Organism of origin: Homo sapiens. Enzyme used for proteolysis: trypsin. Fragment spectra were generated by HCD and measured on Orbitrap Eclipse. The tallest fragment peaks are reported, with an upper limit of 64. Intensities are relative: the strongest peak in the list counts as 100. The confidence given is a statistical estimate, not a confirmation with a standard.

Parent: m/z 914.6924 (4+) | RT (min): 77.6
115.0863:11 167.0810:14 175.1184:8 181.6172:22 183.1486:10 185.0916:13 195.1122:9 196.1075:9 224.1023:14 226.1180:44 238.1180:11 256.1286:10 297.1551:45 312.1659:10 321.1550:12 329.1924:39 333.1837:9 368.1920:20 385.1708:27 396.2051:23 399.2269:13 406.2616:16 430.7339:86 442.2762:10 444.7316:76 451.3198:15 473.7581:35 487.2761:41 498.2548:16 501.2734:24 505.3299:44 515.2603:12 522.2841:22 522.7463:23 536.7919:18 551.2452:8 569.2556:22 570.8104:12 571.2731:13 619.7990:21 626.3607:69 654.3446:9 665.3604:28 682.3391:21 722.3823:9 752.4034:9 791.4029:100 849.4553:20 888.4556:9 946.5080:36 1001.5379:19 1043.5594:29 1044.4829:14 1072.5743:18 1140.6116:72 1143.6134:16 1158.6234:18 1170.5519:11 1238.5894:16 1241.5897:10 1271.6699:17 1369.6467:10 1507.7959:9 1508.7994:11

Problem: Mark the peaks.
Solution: y1 at 175.12 | y3 at 329.19 | y4 at 442.28 | y6 at 626.36 | y10 at 1044.48 | y10 2+ at 522.75 | y11 2+ at 571.27 | y12 at 1238.59 | y12 2+ at 619.80 | b1 at 406.26 | b2 at 505.33 | b3 at 665.36 | b4 at 722.38 | b8 at 1170.55 | b9 at 1241.59 | b10 at 1369.65 | y3-NH3 at 312.17 | y8-H3PO4 at 752.40 | y9-H3PO4 at 849.46 | y10-H3PO4 at 946.51 | y10-H3PO4 2+ at 473.76 | y11-H3PO4 at 1043.56 | y11-H3PO4 2+ at 522.28 | y12-H3PO4 at 1140.61 | y12-H3PO4 2+ at 570.81 | y16-H3PO4 at 1507.80 | b5-H3PO4 at 791.40 | b6-H3PO4 at 888.46 | b7-H3PO4 at 1001.54 | b8-H3PO4 at 1072.57 | b9-H3PO4 at 1143.61 | b10-H3PO4 at 1271.67 | internal PS-H2O at 167.08 | internal PS at 185.09 | internal PP at 195.11 | internal QP at 226.12 | internal PSA-H2O at 238.12 | internal PSA at 256.13 | internal AQP at 297.16 | internal AAQP at 368.19 | internal PSAE at 385.17 | internal PSAEL at 498.25 | internal PSPSAE at 569.26 | y16-H3PO4 iso1 at 1508.80

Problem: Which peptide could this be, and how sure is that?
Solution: [TMTpro]-TVC[Carbamidomethyl]GS[Phospho]PLAAQPSPSAELPQAAPPPPGS[Phospho]PSLPGR
Assignment confidence: 99%

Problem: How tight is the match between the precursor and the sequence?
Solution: That is an error of -2.0 ppm, since the calculated m/z is 914.6943.

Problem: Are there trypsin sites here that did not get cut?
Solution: Count: 0.

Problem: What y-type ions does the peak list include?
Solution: y1, y3, y4, y6, y10, y11 and y12.

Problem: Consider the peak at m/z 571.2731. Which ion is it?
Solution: That's y11 2+ at m/z 571.2731, in other words the last 11 residues (PPPGSPSLPGR), charge 2+.